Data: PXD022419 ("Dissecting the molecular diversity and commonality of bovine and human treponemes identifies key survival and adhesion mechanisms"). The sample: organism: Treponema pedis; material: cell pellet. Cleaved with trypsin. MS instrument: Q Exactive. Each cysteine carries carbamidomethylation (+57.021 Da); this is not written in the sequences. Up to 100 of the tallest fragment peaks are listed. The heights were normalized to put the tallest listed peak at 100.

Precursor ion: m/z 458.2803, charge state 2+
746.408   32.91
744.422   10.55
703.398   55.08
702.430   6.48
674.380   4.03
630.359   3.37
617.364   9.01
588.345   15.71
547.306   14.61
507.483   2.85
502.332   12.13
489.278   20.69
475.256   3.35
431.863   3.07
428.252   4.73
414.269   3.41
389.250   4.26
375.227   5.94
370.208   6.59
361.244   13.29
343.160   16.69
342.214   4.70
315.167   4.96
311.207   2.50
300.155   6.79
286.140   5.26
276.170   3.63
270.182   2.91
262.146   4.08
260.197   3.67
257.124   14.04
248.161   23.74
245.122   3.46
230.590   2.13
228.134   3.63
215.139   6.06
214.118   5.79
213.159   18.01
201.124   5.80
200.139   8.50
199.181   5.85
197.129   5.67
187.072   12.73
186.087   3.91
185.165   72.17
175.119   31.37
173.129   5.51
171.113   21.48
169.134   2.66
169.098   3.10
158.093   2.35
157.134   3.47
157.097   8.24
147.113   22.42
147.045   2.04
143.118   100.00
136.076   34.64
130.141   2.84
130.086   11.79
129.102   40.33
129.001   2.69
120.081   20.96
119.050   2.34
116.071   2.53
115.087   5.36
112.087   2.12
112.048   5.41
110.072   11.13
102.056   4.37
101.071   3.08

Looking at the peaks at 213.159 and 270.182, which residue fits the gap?
Observed difference: 57.023. Matching residue: glycine (G). Residue mass: 57.021.

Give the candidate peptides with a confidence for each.
VLGVGEITK
Confidence: almost certain, 98%

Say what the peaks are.
147.113 (y1), 248.161 (y2), 361.244 (y3), 547.306 (y5), 703.398 (y7), 213.159 (b2), 270.182 (b3), 129.102 (y1-H2O), 130.086 (y1-NH3), 185.165 (a2), 214.118 (int GVG), 286.140 (int VGE), 343.160 (int GVGE), 102.056 (immonium E)
Further peaks fit a co-eluting peptide: AVEDILTR (2+, m/z 458.76): 171.113 (b2), 175.119 (y1), 300.155 (b3), 389.250 (y3), 502.332 (y4), 617.364 (y5), 746.408 (y6)